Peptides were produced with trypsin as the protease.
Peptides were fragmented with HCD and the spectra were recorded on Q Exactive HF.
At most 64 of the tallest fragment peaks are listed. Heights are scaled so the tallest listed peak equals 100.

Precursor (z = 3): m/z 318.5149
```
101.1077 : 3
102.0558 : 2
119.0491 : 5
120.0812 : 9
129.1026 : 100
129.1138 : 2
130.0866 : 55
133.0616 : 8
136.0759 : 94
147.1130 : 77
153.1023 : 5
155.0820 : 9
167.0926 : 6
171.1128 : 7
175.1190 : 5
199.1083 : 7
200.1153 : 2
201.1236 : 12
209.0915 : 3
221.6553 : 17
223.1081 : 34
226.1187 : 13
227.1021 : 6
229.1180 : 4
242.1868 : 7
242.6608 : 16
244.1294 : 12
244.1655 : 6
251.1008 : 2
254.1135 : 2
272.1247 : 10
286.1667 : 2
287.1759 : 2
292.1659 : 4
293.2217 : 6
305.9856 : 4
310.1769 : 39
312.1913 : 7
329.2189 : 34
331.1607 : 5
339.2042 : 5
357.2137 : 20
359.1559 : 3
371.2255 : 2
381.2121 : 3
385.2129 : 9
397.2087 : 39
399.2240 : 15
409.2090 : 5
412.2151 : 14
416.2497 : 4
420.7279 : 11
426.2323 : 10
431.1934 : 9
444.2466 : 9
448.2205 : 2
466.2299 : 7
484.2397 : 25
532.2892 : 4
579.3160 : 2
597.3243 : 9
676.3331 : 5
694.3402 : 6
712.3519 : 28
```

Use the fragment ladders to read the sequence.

A neutral mass of 952.523 Da follows from the precursor at m/z 318.5149 with charge 3+.

Beginning at water plus a proton (19.018), read the y ions from the C-terminus:
y1 147.1130: +128.0952 = K
y2 310.1769: +163.0639 = Y
y3 397.2087: +87.0318 = S
y4 484.2397: +87.0310 = S
y5 597.3243: +113.0846 = L/I
y6 712.3519: +115.0276 = D
Remaining mass between the last y ion and MH+: 241.18 = possibly K + L/I (order not shown)

The b series is read from the N-terminus and starts from a proton (1.007):
b2 242.1868: +241.1795 = possibly K + L/I (order not shown)
b3 357.2137: +115.0269 = D

Reading, N- to C-terminus: [241.1795 Da]DLSSYK (unresolved stretches are given as masses). L = Leu or Ile.

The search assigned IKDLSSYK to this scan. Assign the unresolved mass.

241.1795 = IK (calculated 241.179)
Calculated mass 952.523 Da; observed 952.523 Da.

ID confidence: 99%
Matched peaks:
  147.1130 y1
  310.1769 y2
  397.2087 y3
  199.1083 y3^2+
  484.2397 y4
  597.3243 y5
  712.3519 y6
  420.7279 y7^2+
  242.1868 b2
  357.2137 b3
  129.1026 y1-H2O
  130.0866 y1-NH3
  292.1659 y2-H2O
  466.2299 y4-H2O
  579.3160 y5-H2O
  694.3402 y6-H2O
  412.2151 y7-NH3^2+
  339.2042 b3-H2O
  329.2189 a3
  201.1236 internal LS
  223.1081 internal SY-CO
  229.1180 internal DL
  244.1294 internal KD
  251.1008 internal SY
  444.2466 internal KDLS
  101.1077 Imm-K
  136.0759 Imm-Y